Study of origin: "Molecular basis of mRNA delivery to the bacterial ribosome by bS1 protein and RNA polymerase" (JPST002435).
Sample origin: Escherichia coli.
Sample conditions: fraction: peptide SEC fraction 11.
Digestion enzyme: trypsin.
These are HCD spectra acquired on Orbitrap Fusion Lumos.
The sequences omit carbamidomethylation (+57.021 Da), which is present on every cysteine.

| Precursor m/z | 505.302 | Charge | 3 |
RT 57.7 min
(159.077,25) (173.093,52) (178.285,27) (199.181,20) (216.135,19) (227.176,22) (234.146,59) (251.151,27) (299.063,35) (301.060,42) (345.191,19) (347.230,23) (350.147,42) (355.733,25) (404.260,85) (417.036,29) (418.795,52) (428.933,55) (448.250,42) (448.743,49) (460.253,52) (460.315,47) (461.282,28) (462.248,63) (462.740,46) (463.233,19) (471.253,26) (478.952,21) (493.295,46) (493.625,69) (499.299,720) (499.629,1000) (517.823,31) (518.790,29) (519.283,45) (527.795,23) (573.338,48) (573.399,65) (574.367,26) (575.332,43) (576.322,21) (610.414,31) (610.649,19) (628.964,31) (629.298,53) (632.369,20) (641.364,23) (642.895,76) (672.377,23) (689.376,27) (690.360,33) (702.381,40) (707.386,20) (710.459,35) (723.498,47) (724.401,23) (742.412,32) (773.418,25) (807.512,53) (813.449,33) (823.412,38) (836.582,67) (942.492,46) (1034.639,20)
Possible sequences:
  QTHLINPHIILSK	0.99
Monoisotopic mass: 1512.8776 Da; Matched intensity: 72%; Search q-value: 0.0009; Source protein: Ribosome-associated factor Y (yfiA, P0AD51); Residues: 31-43; Species: Escherichia coli; Precursor neutral mass: 1512.884 Da
Assignments: 499.629 is prec-17^3; 499.299 is prec-18^3; 404.260 is y(7)^2; 642.895 is y(11)^2; 573.399 is y(5); 462.248 is b(4)-18; 234.146 is y(2); 428.933 is y(11)^3; 807.512 is y(7); 460.315 is y(4); 462.740 is b(8)-17^2; 519.283 is b(9)-17^2; 575.332 is b(5)-18; 350.147 is b(3)-17; 710.459 is y(6); 690.360 is b(6)-17; 517.823 is y(9)^2; 518.790 is b(9)-18^2; 461.282 is y(8)^2; 689.376 is b(6)-18; 251.151 is HL internal; 574.367 is y(10)^2; 471.253 is b(8)^2; 355.733 is y(6)^2; 527.795 is b(9)^2; 347.230 is y(3); 227.176 is LI internal; 576.322 is b(5)-17; 632.369 is b(11)-17^2; 199.181 is LI-28 internal; 1034.639 is y(9); 707.386 is b(6); 345.191 is b(6)-18^2; 463.233 is b(4)-17; 216.135 is y(2)-18